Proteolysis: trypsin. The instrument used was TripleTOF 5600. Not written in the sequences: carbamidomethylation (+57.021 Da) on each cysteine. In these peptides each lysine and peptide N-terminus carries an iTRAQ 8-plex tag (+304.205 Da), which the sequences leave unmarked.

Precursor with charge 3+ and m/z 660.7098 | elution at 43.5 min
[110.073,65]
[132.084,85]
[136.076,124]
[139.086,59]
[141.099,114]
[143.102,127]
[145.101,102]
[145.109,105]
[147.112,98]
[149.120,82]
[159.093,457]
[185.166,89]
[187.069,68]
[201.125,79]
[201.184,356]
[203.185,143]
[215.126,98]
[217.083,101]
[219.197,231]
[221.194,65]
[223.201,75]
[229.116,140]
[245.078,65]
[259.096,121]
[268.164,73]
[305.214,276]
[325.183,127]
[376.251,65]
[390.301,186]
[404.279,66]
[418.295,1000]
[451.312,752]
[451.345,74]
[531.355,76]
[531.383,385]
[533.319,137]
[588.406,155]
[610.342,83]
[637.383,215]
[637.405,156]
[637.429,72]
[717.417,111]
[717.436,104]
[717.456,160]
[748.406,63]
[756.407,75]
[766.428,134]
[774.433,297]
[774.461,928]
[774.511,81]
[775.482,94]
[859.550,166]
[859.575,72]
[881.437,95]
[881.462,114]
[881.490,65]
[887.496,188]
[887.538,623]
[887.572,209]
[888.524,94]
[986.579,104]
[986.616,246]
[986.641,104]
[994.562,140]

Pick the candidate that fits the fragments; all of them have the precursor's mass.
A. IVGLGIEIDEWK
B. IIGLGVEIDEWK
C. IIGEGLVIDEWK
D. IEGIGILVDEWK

C, i.e. IIGEGLVIDEWK.

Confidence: 99%
Identified fragments:
451.312: y1 +K
637.405: y2 +W
766.428: y3 +E
881.462: y4 +D
994.562: y5 +I
418.295: b1 +I
531.383: b2 +I
588.406: b3 +G
717.436: b4 +E
774.461: b5 +G
887.538: b6 +L
986.616: b7 +V
390.301: a1
859.550: a6
187.069: internal GE
217.083: internal DE-CO
229.116: internal ID
245.078: internal DE
159.093: imm(W)